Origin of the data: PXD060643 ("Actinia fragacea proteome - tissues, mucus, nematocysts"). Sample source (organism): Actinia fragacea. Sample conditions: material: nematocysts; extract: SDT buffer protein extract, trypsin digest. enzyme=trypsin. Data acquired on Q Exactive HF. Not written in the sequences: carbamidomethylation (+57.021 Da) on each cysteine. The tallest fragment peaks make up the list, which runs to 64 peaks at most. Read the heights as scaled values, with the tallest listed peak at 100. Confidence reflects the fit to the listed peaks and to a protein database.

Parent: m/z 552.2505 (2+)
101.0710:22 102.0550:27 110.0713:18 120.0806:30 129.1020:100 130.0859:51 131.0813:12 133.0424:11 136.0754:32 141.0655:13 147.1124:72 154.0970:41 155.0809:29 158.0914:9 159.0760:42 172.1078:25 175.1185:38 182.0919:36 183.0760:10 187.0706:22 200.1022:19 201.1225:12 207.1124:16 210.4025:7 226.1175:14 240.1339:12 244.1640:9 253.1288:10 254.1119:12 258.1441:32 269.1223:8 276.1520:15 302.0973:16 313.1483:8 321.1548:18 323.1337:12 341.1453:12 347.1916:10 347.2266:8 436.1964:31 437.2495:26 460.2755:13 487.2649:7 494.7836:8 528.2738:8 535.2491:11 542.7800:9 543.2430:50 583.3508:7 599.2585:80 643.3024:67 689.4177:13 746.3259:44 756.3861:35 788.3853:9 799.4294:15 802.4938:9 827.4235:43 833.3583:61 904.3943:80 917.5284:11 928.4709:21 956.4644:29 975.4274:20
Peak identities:
- 175.1185: y1 +R
- 436.1964: y3 +CT
- 599.2585: y4 +Y
- 746.3259: y5 +F
- 833.3583: y6 +S
- 904.3943: y7 +A
- 975.4274: y8 +A
- 200.1022: b2 +QA
- 158.0914: y1-NH3
- 182.0919: b2-H2O
- 183.0760: b2-NH3
- 253.1288: b3-H2O
- 254.1119: b3-NH3
- 341.1453: b4-NH3
- 101.0710: a1
- 172.1078: a2
- 543.2430: precursor-H2O++
- 120.0806: imm F
- 133.0424: imm C(cam)
- 136.0754: imm Y
ID: QAASFYCTR
Confidence: high
PTMs: only the fixed ones | Calculated mass: 1102.4866 Da | Explained intensity: 40% | Backbone bonds with an ion: 7 of 8 | From protein: 4-hydroxyphenylpyruvate dioxygenase (LOC116288807, A0A6P8H8F0) | Location: 703-711 | Precursor neutral mass: 1102.486 Da
Probably co-isolated: ERLEDLAEK/2 at m/z 551.79, with y1 147.1124, y2 276.1520, y3 347.1916, y4 460.2755, b4 528.2738, b5 643.3024, b6 756.3861, b7 827.4235, b8 956.4644